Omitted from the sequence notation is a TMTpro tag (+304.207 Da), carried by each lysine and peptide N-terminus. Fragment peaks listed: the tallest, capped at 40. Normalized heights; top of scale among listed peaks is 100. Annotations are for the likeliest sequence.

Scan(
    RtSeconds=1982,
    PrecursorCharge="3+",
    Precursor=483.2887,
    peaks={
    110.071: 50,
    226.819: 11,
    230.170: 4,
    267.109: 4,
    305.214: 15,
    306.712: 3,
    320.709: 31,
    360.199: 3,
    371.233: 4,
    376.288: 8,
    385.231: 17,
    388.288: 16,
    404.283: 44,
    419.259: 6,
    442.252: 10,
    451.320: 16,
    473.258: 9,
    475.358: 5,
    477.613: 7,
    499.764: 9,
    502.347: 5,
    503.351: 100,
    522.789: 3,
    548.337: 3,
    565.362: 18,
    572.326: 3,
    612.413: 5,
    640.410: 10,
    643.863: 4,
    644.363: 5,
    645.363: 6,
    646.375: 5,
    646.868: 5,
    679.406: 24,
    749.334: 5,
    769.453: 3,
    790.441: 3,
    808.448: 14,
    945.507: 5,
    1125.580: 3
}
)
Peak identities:
  451.320 y1
  565.362 y2
  679.406 y3
  808.448 y4
  945.507 y5
  473.258 y5 2+
  522.789 y6 2+
  404.283 b1
  503.351 b2
  640.410 b3
  320.709 b3 2+
  769.453 b4
  385.231 b4 2+
  442.252 b5 2+
  548.337 y2-NH3
  790.441 y4-H2O
  376.288 a1
  475.358 a2
  612.413 a3
  477.613 p-NH3 3+
  267.109 internal HE
  110.071 imm H
  305.214 cleaved tag
Potential peptides: {"VVHENNK": "99%"}
Mods: only the fixed ones
Precursor mass error: +0.2 ppm
Backbone bonds with an ion: 6 of 6
Source protein: KAP NTPase domain-containing protein (Bd0194, Q6MR98)
Position in protein: 160-166
Protein's organism: Bdellovibrio bacteriovorus
Precursor neutral mass: 1446.844 Da
Residues whose order the peaks leave open: none

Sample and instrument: In terms of species, the sample is from Bdellovibrio bacteriovorus HD100. The sample: strain: HD100 and K-12 MG1655; material: cell pellet; genotype: wild type; medium: Ca/HEPES buffer. The digesting enzyme was trypsin. Instrument for these spectra: Orbitrap Fusion Lumos.